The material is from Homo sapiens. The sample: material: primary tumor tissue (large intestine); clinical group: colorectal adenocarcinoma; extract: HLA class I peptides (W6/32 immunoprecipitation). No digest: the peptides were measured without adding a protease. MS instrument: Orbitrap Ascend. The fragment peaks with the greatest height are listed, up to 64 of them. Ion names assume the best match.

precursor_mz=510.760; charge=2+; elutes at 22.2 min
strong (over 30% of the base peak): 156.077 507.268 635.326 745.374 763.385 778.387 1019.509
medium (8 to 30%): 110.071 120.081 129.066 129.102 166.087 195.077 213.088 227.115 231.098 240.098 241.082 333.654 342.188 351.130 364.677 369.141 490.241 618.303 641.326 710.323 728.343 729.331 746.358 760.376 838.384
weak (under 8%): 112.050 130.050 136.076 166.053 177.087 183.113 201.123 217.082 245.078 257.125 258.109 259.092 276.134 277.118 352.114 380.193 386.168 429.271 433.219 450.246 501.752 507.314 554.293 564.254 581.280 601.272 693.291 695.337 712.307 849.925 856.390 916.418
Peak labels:
110.071 imm. H
156.077 y1
227.115 y2
380.193 b3
501.752 precursor-18^2
554.293 y5
641.326 y6
695.337 b6
760.376 y7-18
778.387 y7
Top candidate: IEHSVEVAH, high, 99%
Molecular formula: C44H69N13O15 | Calculated monoisotopic mass: 1019.5036 Da | Matched intensity: 15% | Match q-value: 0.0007 | Measured neutral mass: 1019.505 Da | Residues whose order the peaks leave open: I1-E2, V5-E6